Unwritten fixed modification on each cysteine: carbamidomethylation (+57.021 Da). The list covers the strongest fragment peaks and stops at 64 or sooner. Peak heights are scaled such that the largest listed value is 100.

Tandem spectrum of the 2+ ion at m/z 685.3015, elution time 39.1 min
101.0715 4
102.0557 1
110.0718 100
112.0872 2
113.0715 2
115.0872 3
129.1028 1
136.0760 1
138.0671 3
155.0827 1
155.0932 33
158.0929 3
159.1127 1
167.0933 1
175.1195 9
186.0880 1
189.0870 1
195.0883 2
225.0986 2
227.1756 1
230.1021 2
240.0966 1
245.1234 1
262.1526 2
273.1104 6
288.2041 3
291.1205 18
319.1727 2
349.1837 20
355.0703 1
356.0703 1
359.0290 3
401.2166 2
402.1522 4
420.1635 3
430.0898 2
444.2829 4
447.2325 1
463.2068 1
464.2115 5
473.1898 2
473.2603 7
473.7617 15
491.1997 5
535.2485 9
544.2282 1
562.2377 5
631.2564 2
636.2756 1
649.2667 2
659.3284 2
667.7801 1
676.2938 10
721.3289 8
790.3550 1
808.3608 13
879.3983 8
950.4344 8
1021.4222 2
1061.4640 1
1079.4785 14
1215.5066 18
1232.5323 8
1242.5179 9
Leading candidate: HH(+15.99)EAASWADSSR - probable, 85%; else none of these - unlikely, 15%
Elemental formula: C56H80N20O21
Monoisotopic mass: 1368.5807 Da
Precursor error: +5.7 ppm
Matched intensity: 72%
Bond coverage: 11 of 11
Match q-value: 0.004
From protein: Filaggrin (FLG, P20930)
Location: 1237-1248
Observed mass: 1368.588 Da
Order taken from the database: none
Ion assignments: immonium E (102.06), immonium H (110.07), immonium R-17 (112.09), y1-17 (158.09), y1 (175.12), y2-17 (245.12), y2 (262.15), b2-18 (273.11), b2 (291.12), y3 (349.18), b3-18 (402.15), b3 (420.16), a4 (463.21), y4 (464.21), b4-18 (473.19), b4 (491.20), y5 (535.25), b5-18 (544.23), b5 (562.24), b6-18 (631.26), b6 (649.27), precursor-18(2+) (676.29), y6 (721.33), y7-18 (790.36), y7 (808.36), y8 (879.40), y9 (950.43), b9 (1021.42), y10-18 (1061.46), y10 (1079.48), y11-17 (1215.51), y11 (1232.53)

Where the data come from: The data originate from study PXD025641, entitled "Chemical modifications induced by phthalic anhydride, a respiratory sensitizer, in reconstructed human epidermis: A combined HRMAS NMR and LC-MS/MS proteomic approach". The biological source of the sample is Homo sapiens. Proteins precipitated with ammonium acetate in methanol, reduced with DTT, alkylated with iodoacetamide, trypsin digested; C18 nanoLC (160 min gradient), Orbitrap with HCD fragmentation, data-dependent MS/MS. Digestion: trypsin. Spectra were acquired on Q Exactive HF.